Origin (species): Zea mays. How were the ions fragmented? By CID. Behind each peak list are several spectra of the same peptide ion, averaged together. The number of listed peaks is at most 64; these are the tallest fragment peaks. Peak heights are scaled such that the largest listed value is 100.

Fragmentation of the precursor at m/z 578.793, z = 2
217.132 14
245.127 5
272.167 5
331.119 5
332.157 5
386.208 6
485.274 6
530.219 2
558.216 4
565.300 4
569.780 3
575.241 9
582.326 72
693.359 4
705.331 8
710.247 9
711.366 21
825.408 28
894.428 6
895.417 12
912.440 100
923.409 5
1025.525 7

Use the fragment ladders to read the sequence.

Precursor record: m/z 578.793 | charge 2+ | neutral mass 1155.571 Da.

y series (read from the C-terminus; start 19.018, water plus a proton):
y2 272.167: +253.149 = a gap, perhaps P + R
y3 386.208: +114.041 = N
y4 485.274: +99.066 = V
y5 582.326: +97.052 = P
y6 711.366: +129.040 = E
y7 825.408: +114.042 = N
y8 912.440: +87.032 = S
y9 1025.525: +113.085 = L/I
Taking the last y ion from MH+ leaves 131.05 = M

Stepping through the b ions from the N-terminus, beginning from a proton (1.007):
b2 245.127: +244.120 = a gap, perhaps F + P, or L/I + M
b3 332.157: +87.030 = S
b5 575.241: +243.084 = a gap, perhaps D + Q, or E + N, or G + W

The steps fix MLSNEPVN{253.149}, where a mass stands for residues that they leave open. Read L as L or I.

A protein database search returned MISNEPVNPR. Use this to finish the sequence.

PR weighs 253.154, for the gap of 253.149.
Its calculated mass is 1155.571 Da, and the precursor gives 1155.571.

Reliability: confident, 99%
Assignments:
m/z 217.132: a_2
m/z 245.127: b_2
m/z 272.167: y_2
m/z 331.119: int. SNE
m/z 332.157: b_3
m/z 386.208: y_3
m/z 485.274: y_4
m/z 558.216: b_5-NH3
m/z 565.300: y_5-NH3
m/z 569.780: parent-H2O^2
m/z 575.241: b_5
m/z 582.326: y_5
m/z 693.359: y_6-H2O
m/z 711.366: y_6
m/z 825.408: y_7
m/z 894.428: y_8-H2O
m/z 895.417: y_8-NH3
m/z 912.440: y_8
m/z 1025.525: y_9